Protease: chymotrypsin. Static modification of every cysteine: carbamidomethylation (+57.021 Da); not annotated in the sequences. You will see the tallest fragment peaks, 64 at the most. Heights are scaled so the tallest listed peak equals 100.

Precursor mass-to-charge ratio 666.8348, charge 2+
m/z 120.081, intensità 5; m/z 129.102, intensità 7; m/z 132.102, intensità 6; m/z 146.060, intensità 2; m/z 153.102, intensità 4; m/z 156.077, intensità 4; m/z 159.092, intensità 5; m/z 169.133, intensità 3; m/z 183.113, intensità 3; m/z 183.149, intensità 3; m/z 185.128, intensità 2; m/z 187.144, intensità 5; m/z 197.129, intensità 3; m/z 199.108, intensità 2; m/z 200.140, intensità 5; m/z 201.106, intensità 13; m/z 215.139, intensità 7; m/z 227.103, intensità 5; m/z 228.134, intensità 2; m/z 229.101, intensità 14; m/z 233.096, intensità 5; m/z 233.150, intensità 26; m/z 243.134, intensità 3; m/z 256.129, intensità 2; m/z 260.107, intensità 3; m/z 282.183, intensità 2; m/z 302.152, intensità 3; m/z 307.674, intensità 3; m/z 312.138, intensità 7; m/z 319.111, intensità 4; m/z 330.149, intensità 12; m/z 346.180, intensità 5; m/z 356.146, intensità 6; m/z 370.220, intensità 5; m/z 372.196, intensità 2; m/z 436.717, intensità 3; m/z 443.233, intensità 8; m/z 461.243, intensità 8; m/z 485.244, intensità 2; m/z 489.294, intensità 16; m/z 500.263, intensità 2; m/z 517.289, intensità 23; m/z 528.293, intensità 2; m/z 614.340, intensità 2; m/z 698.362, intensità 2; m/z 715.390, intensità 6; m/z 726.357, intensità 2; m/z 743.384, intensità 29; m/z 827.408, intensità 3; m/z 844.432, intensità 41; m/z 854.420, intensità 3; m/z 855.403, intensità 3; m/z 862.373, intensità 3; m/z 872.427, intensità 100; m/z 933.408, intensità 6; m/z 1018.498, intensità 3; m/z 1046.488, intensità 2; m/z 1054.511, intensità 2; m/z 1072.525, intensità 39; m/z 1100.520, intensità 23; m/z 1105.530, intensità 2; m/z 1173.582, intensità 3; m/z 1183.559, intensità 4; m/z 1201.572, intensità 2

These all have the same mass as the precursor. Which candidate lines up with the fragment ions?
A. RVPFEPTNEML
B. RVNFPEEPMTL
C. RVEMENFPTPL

Final answer: B, RVNFPEEPMTL. b and y ions matched to peaks: 2 for A, 14 for B and 2 for C.

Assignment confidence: near certain
Explained peaks: 120.081: imm F, 132.102: y1, 199.108: PE-CO internal, 201.106: PM-CO internal, 215.139: y2-H2O, 227.103: PE internal, 229.101: PM internal, 233.096: MT internal, 233.150: y2, 307.674: b5++, 312.138: PMT-H2O internal, 330.149: PMT internal, 346.180: y3-H2O, 356.146: PEE internal, 370.220: b3, 372.196: b6++, 436.717: b7++, 443.233: y4-H2O, 461.243: y4, 485.244: b8++, 489.294: a4, 500.263: b4-NH3, 517.289: b4, 614.340: b5, 715.390: a6, 726.357: b6-NH3, 743.384: b6, 844.432: a7, 854.420: b7-H2O, 855.403: b7-NH3, 872.427: b7, 1072.525: a9, 1100.520: b9, 1183.559: b10-H2O, 1201.572: b10